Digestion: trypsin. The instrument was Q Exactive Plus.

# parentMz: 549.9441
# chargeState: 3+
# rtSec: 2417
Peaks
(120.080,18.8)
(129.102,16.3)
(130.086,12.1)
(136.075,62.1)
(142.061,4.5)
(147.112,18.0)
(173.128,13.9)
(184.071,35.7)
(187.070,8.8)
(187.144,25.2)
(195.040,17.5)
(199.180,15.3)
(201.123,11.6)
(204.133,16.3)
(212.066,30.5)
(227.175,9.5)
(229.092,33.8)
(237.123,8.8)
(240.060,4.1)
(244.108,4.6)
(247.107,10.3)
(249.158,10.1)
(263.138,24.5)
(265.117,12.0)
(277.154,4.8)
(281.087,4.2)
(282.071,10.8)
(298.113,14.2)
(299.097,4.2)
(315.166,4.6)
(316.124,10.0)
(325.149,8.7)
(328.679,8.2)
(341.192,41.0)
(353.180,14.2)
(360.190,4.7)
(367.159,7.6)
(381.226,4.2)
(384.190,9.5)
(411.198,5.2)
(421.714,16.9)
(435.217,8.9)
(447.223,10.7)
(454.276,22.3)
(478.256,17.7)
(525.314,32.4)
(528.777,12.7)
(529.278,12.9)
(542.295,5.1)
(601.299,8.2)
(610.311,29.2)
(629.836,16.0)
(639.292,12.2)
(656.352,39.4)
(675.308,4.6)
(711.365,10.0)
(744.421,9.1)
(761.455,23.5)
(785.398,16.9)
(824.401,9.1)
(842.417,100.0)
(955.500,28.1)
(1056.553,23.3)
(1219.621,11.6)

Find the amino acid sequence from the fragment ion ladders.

The 3+ precursor ion, m/z 549.9441, has neutral mass 1646.810 Da.

Starting from water plus a proton (19.018), the y series reads from the C-terminus:
y1 147.112: +128.094 = K
y2 204.133: +57.021 = G
y3 341.192: +137.059 = H
y4 454.276: +113.084 = L/I
y5 525.314: +71.038 = A
y6 656.352: +131.038 = M
y7 785.398: +129.046 = E
y8 842.417: +57.019 = G
y9 955.500: +113.083 = L/I
y10 1056.553: +101.053 = T
y11 1219.621: +163.068 = Y
Gap between the last y ion and the whole peptide (MH+): 428.20 = an open gap

Reading from the N-terminal end, the b series starts at a proton (1.007):
b2 229.092: +228.085 = a gap, perhaps M + P, or N + N
b3 316.124: +87.032 = S

b 316.124 plus y 1219.621 differs from the neutral mass plus two protons by 113.08 = L/I

Sequence with mass gaps: {228.085}SLYTLGEMALHGK. Mass does not tell L from I, so L stands for either.

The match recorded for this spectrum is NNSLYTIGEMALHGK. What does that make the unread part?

228.085 Da is NN, whose residues add up to 228.086.
Whole peptide: calculated 1646.809 Da, measured 1646.810.

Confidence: 99%
Fragment ions:
| m/z | ion |
|---|---|
| 842.417 | y8 |
| 136.075 | imm(Y) |
| 341.192 | y3 |
| 656.352 | y6 |
| 229.092 | b2 |
| 525.314 | y5 |
| 212.066 | b2-17 |
| 610.311 | y11^2 |
| 955.500 | y9 |
| 1056.553 | y10 |
| 454.276 | y4 |
| 147.112 | y1 |
| 478.256 | y9^2 |
| 421.714 | y8^2 |
| 785.398 | y7 |
| 204.133 | y2 |
| 129.102 | y1-18 |
| 298.113 | b3-18 |
| 173.128 | int SL-28 |
| 529.278 | y10^2 isotope |
| 528.777 | y10^2 |
| 130.086 | y1-17 |
| 265.117 | int YT |
| 201.123 | int SL |
| 1219.621 | y11 |
| 247.107 | int YT-18 |
| 249.158 | int LY-28 |
| 316.124 | b3 |
| 824.401 | y8-18 |
| 187.070 | int GE |
| 237.123 | int YT-28 |
| 601.299 | y11-18^2 |
| 328.679 | y6^2 |
| 411.198 | b4-18 |
| 277.154 | int LY |
| 315.166 | int NSL |
| 675.308 | b6-18 |
| 299.097 | b3-17 |